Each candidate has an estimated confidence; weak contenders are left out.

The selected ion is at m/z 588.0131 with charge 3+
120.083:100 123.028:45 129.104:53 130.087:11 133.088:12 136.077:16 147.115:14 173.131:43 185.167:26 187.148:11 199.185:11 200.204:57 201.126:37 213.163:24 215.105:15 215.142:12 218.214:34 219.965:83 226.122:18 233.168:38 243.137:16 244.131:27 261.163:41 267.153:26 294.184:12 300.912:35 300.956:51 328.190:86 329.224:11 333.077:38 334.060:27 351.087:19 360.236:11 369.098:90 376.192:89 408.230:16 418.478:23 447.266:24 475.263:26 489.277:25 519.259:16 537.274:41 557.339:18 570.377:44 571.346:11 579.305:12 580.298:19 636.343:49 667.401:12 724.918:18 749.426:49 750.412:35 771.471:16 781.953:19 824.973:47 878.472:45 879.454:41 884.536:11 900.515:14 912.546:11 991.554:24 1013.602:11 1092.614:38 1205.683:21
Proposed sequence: ISIDKLTLELVENFK
Estimated confidence: 99%
Close rivals: -
Monoisotopic mass: 1760.9924 Da
Error: +14.2 ppm
Bonds covered: 14 of 14
Measured neutral mass: 1761.017 Da
Annotation:
m/z 120.083: immonium F
m/z 129.104: y1-H2O
m/z 636.343: y5
m/z 749.426: y6
m/z 824.973: y14²⁺
m/z 878.472: y7
m/z 173.131: a2
m/z 537.274: y4
m/z 1092.614: y9
m/z 201.126: b2
m/z 991.554: y8
m/z 1205.683: y10
m/z 724.918: y12²⁺
m/z 557.339: b5
m/z 771.471: b7
m/z 519.259: y4-H2O
m/z 408.230: y3
m/z 147.115: y1
m/z 294.184: y2
m/z 667.401: y11²⁺
m/z 130.087: y1-NH3
m/z 1013.602: b9

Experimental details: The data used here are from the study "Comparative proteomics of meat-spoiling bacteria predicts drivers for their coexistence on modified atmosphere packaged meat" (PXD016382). Sample details: material: bacterial cells; medium: meat simulation medium; time: exponential growth phase. The enzyme used for digestion was trypsin. Run on Q Exactive HF-X, fragmented with HCD.